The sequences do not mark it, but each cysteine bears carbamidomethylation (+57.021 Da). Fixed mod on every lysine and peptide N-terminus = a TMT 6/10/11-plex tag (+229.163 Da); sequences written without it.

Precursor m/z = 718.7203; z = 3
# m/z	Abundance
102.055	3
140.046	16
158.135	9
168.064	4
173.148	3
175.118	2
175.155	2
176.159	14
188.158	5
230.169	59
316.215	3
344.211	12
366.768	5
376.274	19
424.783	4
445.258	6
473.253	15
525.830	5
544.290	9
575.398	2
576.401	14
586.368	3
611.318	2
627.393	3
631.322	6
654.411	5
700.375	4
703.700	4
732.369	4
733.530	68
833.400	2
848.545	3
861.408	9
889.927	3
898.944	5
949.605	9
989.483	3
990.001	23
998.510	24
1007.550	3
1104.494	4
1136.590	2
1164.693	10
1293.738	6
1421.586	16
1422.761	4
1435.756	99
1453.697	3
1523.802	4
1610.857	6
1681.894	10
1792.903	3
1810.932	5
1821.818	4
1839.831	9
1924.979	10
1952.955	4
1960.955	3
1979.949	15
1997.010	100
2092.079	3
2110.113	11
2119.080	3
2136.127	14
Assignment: NEASTEENTTDKK
Certainty: 99%
Other possibilities: none close
Mods: only the fixed ones; Chemical formula: C81[13C]12H155N20[15N]3O34; Share of listed intensity explained: 37%; Backbone bonds with an ion: 12 of 12
Fragment assignments:
ion	m/z
Imm-E	102.055
cleaved tag	230.169
a1	316.215
b1	344.211
y1	376.274
y3^2	424.783
a2	445.258
b2	473.253
y5^2	525.830
b3	544.290
b4	631.322
b5	732.369
y2	733.530
b6	861.408
y4	949.605
b8	1104.494
y6	1164.693
y7	1293.738
y10	1610.857
y11	1681.894
y12	1810.932

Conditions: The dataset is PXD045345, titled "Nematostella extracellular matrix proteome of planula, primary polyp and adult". Origin (species): Nematostella vectensis. Proteins were digested with trypsin. Acquisition instrument: Q Exactive.